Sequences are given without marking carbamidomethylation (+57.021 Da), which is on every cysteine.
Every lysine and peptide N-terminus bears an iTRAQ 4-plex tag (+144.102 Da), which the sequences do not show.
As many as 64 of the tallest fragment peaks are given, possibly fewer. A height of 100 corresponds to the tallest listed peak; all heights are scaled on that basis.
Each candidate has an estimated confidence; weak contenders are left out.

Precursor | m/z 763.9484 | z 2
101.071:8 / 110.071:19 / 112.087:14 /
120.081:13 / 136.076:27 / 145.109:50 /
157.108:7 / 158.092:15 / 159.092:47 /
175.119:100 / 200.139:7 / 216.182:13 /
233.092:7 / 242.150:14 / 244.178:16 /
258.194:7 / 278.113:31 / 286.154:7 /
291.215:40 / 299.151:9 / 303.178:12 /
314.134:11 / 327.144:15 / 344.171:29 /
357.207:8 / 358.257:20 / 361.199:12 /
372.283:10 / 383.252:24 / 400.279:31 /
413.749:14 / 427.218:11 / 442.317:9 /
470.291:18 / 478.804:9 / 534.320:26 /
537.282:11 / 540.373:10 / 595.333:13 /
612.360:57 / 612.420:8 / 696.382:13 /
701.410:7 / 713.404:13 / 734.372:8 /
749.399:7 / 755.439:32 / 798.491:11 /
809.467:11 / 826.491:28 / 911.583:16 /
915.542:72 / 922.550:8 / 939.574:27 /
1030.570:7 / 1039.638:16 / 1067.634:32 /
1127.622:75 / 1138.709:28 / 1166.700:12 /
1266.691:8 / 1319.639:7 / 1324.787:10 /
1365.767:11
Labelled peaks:
175.119: y1+
361.199: y2+
701.410: y5+
915.542: y7+
1030.570: y8+
1127.622: y9+
244.178: b1+
400.279: b2+
612.360: b4+
713.404: b5+
357.207: b5++
826.491: b6+
413.749: b6++
939.574: b7+
470.291: b7++
1067.634: b8+
534.320: b8++
1166.700: b9+
157.108: y1-H2O+
158.092: y1-NH3+
344.171: y2-NH3+
1266.691: y10-NH3+
383.252: b2-NH3+
595.333: b4-NH3+
696.382: b5-NH3+
809.467: b6-NH3+
922.550: b7-NH3+
216.182: a1+
372.283: a2+
798.491: a6+
911.583: a7+
1039.638: a8+
1138.709: a9+
755.439: parent-NH3++
242.150: int IQ
286.154: int VW
314.134: int PDT
427.218: int PDTI
101.071: Q immonium
112.087: R-NH3 immonium
159.092: W immonium
145.109: cleaved tag
Interpretation: VRPDTIIQVWR - 99%
PTMs: only the fixed ones
Molecular formula: C67[13C]3H115N20[15N]O17
Mass error: -1.9 ppm
Matched intensity: 77%
Bond coverage: 10 of 10
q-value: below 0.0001
Stretches of unproven order: none

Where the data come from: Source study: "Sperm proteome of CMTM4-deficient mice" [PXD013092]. Taxonomy: Mus musculus. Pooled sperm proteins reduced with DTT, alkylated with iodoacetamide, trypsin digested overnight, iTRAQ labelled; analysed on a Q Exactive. Recorded for this sample: material: sperm; itraq mix: Cmtm4 knockout and wild type. Enzymatic digestion was performed using trypsin. Data acquired on Q Exactive.